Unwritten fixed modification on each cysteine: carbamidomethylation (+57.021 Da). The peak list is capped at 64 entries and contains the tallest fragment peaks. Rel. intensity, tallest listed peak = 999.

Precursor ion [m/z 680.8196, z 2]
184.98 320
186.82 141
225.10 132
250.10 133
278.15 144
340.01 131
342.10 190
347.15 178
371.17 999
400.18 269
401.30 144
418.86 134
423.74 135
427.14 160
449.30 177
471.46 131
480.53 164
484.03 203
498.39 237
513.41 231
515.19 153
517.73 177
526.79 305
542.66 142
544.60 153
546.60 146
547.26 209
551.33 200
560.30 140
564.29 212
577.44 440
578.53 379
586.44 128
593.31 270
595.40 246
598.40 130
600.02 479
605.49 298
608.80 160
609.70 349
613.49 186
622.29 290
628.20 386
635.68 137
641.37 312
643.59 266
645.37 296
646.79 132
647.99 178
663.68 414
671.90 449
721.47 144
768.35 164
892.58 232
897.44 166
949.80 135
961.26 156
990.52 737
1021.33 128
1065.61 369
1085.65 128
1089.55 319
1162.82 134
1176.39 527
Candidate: R[Label:13C(6)15N(4)]EPAEQPGDGER[Label:13C(6)15N(4)]
Est. probability: 0.99
Alternative assignments: none in contention
Modifications: a heavy SILAC label on R1 and a heavy SILAC label on R12 | Formula: C41[13C]12H85N11[15N]8O22 | Mass error: -2.6 ppm | Backbone bonds with an ion: 6 of 11 | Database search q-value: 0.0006
Fragment assignments: y1 (184.98); b2-H2O (278.15); y3 (371.17); y8++ (449.30); b5 (593.31); y6-H2O (622.29); precursor-H2O++ (671.90); b6 (721.47); y7 (768.35); y8 (897.44); b9 (990.52); y10 (1065.61); b11 (1176.39)

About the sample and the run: The sample derives from Homo sapiens. SILAC-labelled HEK293 Flp-In T-REx cells, siRNA knockdown for 72 h, equal lysate amounts mixed, urea lysis, reduction/alkylation, tryptic in-solution digestion; Vanquish Neo UHPLC coupled to Orbitrap Ascend Tribrid. The enzyme used for digestion was trypsin. MS instrument: Orbitrap Ascend | fragmentation: HCD. Fragments were measured at unit resolution, so match them within 0.5 m/z.